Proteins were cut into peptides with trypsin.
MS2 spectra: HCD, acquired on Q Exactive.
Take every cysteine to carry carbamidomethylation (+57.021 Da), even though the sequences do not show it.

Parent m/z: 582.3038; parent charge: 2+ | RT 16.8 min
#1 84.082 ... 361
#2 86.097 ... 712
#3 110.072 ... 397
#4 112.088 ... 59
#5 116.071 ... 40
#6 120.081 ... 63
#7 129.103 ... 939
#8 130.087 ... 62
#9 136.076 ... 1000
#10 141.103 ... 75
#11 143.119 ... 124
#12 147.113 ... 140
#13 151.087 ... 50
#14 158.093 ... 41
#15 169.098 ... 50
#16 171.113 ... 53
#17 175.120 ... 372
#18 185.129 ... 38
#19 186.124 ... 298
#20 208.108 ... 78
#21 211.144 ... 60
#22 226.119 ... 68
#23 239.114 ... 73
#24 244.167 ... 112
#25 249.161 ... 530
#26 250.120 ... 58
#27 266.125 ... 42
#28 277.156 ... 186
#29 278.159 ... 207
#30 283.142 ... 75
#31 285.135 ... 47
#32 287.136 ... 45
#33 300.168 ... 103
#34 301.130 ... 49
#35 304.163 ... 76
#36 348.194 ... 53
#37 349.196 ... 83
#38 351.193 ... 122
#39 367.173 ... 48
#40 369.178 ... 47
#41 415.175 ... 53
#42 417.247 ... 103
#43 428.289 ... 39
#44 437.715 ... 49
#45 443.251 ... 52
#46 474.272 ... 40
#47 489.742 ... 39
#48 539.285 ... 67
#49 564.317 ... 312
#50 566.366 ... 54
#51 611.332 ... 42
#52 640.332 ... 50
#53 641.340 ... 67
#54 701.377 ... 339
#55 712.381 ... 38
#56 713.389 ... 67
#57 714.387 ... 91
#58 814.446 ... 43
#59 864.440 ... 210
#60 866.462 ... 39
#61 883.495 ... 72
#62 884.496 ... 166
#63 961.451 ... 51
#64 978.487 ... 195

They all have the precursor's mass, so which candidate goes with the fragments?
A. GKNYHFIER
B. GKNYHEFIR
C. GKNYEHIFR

A, i.e. GKNYHFIER.

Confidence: 0.99
Matched peaks: [(84.082, "imm(K-NH3)"), (86.097, "imm(L/I)"), (110.072, "imm(H)"), (112.088, "imm(R-NH3)"), (120.081, "imm(F)"), (136.076, "imm(Y)"), (158.093, "y1-NH3"), (169.098, "b2-NH3"), (175.120, "y1"), (186.124, "b2"), (283.142, "b3-NH3"), (285.135, "internal HF"), (287.136, "y2-NH3"), (300.168, "b3"), (301.130, "internal YH"), (304.163, "y2"), (351.193, "y5(2+)"), (415.175, "internal NYH"), (417.247, "y3"), (489.742, "y7(2+)"), (564.317, "y4"), (701.377, "y5"), (864.440, "y6"), (961.451, "y7-NH3"), (978.487, "y7")]